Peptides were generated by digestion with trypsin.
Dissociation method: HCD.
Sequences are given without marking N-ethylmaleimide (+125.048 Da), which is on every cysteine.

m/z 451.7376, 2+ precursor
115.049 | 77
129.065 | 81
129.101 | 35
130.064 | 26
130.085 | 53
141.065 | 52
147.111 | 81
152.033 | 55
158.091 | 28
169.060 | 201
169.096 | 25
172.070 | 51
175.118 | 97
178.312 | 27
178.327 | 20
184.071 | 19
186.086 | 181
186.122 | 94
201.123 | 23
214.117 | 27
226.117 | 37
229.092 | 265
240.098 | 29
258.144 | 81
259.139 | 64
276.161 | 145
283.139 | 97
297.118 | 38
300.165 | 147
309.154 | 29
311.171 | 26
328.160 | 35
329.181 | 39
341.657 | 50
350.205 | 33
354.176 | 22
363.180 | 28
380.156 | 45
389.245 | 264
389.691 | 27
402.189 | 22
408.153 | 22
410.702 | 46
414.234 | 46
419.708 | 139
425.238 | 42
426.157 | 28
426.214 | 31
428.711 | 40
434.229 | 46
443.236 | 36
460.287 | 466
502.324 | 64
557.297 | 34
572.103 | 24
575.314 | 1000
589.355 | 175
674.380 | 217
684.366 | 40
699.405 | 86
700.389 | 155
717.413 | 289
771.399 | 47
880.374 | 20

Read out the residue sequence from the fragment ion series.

In neutral form, the 2+ precursor at m/z 451.7376 has a mass of 901.461 Da.

y series from the C-terminal end, starting value H2O + H+ (19.018):
y1 175.118: +156.100 = R
y3 389.245: +214.127 = a gap that could be L/I + T
y4 460.287: +71.042 = A
y5 575.314: +115.027 = D
y6 674.380: +99.066 = V
Last y ion to whole peptide (MH+): 228.09 = a gap that could be M + P, or N + N

b-ion series, N-terminus onward, starting at 1.007 (a proton):
b 115.049: +114.042 = perhaps N, or G + G
b 229.092: +114.043 = N
b 328.160: +99.068 = V

The steps fix <114.042>NVDA<214.127>R, where a mass stands for residues that they leave open.

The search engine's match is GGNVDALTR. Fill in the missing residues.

114.042: GG, 114.043 by calculation
214.127: LT, 214.132 by calculation
Peptide mass: 901.462 Da (calculated).

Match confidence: high, 99%
Peaks accounted for: 175.118 is y1; 389.245 is y3; 460.287 is y4; 575.314 is y5; 674.380 is y6; 115.049 is b2; 229.092 is b3; 328.160 is b4; 158.091 is y1-NH3; 259.139 is y2-NH3; 557.297 is y5-H2O; 329.181 is y6-NH3 2+; 771.399 is y7-NH3; 426.157 is b5-NH3; 300.165 is a4; 172.070 is int. GN; 186.122 is int. NV-CO; 214.117 is int. NV